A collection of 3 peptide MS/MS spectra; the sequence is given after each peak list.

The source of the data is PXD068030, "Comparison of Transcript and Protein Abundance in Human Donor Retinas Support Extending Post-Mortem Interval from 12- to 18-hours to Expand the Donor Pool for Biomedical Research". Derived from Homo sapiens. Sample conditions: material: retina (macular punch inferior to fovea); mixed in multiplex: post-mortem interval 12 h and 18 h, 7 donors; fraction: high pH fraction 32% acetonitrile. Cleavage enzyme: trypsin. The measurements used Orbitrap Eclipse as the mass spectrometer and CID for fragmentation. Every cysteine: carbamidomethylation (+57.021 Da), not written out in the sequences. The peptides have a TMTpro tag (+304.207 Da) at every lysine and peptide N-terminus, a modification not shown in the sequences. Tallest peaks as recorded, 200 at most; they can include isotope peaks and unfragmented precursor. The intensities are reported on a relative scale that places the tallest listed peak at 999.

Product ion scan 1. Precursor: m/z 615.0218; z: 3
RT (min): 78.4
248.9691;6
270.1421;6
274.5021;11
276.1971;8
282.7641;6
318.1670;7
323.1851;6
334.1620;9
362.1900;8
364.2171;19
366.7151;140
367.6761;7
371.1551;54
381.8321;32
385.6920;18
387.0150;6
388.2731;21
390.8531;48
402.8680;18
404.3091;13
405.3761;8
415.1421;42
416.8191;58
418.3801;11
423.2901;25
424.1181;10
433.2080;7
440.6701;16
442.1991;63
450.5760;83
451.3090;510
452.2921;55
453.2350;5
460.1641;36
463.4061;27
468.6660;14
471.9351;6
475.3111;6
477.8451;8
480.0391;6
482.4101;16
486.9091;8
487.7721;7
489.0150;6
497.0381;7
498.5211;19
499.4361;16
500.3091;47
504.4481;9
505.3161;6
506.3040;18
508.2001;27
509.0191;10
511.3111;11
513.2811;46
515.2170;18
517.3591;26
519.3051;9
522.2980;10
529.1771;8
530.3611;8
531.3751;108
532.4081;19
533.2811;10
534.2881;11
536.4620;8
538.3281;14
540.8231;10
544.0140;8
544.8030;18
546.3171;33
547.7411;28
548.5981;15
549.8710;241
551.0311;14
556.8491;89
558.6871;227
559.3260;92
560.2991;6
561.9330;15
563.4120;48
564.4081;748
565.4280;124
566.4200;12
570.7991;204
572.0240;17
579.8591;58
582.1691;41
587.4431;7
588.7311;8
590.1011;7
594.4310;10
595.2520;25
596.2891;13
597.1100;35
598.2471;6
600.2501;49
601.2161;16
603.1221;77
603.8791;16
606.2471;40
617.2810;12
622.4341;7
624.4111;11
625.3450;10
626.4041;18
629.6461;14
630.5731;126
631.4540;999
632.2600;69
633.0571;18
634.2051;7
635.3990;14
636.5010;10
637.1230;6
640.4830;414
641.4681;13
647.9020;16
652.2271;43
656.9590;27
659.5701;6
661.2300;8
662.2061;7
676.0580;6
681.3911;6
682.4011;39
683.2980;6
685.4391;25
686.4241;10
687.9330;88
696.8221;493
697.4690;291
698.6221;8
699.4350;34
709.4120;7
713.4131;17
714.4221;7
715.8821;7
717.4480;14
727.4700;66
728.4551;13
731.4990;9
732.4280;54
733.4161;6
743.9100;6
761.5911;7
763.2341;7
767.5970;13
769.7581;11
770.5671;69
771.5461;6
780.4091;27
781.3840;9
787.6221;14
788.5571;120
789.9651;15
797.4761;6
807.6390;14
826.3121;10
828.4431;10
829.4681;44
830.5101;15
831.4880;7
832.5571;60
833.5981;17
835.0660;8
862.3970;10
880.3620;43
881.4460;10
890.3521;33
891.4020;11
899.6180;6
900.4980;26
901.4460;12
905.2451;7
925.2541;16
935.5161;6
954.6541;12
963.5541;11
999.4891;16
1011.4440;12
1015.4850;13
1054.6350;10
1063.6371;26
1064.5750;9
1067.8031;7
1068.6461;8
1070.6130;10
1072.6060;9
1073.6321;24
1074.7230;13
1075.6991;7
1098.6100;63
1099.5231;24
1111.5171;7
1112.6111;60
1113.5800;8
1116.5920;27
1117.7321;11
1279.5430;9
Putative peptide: TLYFADTYLK - 99%
Theoretical neutral mass: 1842.0424 Da
Precursor error: +0.6 ppm
Explained intensity: 18%
Bonds covered: 6 of 9
Taxon: Homo sapiens
Stretches of unproven order: T1-Y3, D6-T7
What each peak is:
451.3090  y1
564.4081  y2
682.4011  b3
727.4700  y3
829.4681  b4
900.4980  b5
1098.6100  b7-H2O
1116.5920  b7

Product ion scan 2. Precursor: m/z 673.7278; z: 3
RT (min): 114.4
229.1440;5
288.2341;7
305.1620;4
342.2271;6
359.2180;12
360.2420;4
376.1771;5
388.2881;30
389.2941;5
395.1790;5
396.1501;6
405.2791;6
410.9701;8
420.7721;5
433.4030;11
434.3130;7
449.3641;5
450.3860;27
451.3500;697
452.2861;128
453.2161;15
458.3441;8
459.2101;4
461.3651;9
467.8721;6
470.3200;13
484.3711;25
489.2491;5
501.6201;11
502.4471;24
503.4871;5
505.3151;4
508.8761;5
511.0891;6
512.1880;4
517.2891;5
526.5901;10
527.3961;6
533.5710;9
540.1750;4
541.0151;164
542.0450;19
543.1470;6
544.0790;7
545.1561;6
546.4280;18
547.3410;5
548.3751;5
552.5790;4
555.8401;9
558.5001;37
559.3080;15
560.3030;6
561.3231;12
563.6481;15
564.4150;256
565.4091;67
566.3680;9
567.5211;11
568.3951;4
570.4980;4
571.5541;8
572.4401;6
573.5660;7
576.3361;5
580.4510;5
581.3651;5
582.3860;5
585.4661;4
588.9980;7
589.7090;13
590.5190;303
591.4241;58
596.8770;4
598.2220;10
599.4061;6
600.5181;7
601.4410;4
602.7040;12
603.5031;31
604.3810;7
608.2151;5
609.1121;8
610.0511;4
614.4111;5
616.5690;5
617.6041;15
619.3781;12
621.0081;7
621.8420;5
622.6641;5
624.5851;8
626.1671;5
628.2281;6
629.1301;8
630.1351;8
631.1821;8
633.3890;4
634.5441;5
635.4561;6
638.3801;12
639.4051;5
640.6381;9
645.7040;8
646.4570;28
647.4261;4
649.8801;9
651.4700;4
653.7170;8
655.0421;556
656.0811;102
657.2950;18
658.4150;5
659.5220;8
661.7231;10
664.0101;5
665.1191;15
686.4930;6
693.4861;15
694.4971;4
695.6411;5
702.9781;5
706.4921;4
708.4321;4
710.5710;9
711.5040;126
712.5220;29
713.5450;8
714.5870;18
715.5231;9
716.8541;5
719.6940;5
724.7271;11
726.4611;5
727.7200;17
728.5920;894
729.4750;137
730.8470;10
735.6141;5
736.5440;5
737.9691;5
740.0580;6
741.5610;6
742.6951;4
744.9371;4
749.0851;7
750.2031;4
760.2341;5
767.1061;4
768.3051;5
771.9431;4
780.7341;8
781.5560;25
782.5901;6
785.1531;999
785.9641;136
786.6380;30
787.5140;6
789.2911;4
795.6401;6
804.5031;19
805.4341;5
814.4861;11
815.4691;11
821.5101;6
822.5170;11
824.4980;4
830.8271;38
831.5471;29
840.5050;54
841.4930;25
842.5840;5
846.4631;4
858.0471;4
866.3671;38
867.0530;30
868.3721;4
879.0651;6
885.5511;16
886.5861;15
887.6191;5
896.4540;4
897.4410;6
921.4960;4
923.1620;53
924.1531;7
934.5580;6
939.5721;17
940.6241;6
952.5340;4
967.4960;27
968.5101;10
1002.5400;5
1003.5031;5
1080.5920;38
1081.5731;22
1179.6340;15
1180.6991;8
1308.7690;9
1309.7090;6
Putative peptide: EGLAEYIVEFLK - 90%
Theoretical neutral mass: 2018.1585 Da
Precursor error: +1.5 ppm
Explained intensity: 8%
Bonds covered: 4 of 11
Taxon: Homo sapiens
Stretches of unproven order: E1-Y6, E9-F10, L11-K12
What each peak is:
564.4150  y2
565.4091  y2 isotope
822.5170  y4-H2O
840.5050  y4
939.5721  y5
967.4960  b6
968.5101  b6 isotope
1080.5920  b7
1179.6340  b8

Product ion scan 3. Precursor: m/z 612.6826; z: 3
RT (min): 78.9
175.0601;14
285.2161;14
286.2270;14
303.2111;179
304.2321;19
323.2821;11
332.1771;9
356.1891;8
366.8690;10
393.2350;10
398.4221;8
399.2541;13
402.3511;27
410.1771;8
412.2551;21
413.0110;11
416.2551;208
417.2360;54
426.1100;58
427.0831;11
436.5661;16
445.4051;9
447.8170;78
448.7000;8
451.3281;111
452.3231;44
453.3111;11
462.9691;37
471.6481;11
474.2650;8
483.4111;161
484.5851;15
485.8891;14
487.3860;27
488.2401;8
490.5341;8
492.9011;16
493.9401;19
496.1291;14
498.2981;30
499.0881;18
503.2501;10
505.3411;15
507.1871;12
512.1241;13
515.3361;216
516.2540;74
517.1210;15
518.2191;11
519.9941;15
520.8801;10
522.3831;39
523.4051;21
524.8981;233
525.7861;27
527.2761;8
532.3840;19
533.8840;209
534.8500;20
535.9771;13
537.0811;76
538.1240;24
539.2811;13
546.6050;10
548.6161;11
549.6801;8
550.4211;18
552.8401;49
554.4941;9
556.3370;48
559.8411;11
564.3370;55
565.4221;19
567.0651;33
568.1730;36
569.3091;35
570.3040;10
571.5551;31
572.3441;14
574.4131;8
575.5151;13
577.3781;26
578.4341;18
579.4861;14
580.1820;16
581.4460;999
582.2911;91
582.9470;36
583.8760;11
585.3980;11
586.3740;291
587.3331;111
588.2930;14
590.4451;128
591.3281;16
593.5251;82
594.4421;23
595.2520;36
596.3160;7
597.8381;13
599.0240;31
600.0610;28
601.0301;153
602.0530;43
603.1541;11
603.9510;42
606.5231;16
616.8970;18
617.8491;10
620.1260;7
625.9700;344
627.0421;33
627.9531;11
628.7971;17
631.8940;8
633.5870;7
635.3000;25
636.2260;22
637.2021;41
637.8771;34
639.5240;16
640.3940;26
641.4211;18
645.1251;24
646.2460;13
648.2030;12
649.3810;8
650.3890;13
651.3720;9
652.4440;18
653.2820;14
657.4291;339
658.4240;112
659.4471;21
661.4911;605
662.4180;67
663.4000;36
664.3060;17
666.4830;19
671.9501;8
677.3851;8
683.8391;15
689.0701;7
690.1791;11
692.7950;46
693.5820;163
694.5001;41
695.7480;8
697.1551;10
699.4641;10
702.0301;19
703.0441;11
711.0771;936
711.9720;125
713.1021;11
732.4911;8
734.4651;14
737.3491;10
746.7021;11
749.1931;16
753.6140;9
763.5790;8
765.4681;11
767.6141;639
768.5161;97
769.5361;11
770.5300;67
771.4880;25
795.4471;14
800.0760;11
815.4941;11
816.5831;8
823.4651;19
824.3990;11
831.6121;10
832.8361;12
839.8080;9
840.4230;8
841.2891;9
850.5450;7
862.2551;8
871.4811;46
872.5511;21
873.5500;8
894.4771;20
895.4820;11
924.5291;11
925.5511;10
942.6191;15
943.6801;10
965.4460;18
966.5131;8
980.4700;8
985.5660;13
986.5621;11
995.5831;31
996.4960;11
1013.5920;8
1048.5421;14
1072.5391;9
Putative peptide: SASLCAATLAAVLQR - 90%
Theoretical neutral mass: 1835.0260 Da
Precursor error: +0.0 ppm
Explained intensity: 8%
Bonds covered: 4 of 14
Taxon: Homo sapiens
Stretches of unproven order: S1-L4, C5-A6, A7-A10, V12-R15
What each peak is:
498.2981  y4-NH3
515.3361  y4
586.3740  y5
587.3331  y11²⁺
640.3940  y6-NH3
663.4000  b4
894.4771  b6
895.4820  b6 isotope
925.5511  y9-NH3
1048.5421  b8-H2O